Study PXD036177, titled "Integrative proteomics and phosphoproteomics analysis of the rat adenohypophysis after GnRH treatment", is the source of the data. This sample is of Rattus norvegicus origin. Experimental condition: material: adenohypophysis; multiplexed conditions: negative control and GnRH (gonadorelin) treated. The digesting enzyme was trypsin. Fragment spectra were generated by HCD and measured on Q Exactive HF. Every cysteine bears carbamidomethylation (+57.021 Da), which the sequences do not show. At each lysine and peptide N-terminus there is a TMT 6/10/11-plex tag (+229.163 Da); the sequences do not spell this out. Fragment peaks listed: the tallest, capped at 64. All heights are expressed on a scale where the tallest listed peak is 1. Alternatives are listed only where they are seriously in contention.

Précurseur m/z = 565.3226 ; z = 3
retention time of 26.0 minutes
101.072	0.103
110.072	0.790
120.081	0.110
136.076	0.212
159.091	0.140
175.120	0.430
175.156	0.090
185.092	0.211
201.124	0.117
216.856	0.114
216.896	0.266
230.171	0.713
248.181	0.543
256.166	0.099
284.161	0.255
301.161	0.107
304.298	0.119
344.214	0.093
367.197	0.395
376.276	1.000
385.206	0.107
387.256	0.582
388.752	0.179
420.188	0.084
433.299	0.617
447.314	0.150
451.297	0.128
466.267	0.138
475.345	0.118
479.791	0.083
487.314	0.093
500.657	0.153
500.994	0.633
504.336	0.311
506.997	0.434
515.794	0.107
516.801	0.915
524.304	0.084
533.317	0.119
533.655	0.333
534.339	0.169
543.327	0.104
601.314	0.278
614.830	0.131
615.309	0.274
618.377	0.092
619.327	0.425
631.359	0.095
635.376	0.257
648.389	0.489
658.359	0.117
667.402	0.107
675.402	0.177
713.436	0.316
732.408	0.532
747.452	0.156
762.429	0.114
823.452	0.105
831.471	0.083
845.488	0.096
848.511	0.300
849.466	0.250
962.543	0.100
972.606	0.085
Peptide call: SSQSLLSSGNQK
Confidence: 99%
Modified residues: only the fixed ones
Precursor error: +2.8 ppm
Bond coverage: 8 of 11
Measured neutral mass: 1692.946 Da
Residues the ladder does not order: S1-S4
Fragment annotation: 101.072 imm(Q), 230.171 intact tag, 376.276 y1, 487.314 y2-NH3, 504.336 y2, 601.314 b4-H2O, 618.377 y3, 619.327 b4, 658.359 y4-NH3, 675.402 y4, 732.408 b5, 762.429 y5, 845.488 b6, 849.466 y6, 962.543 y7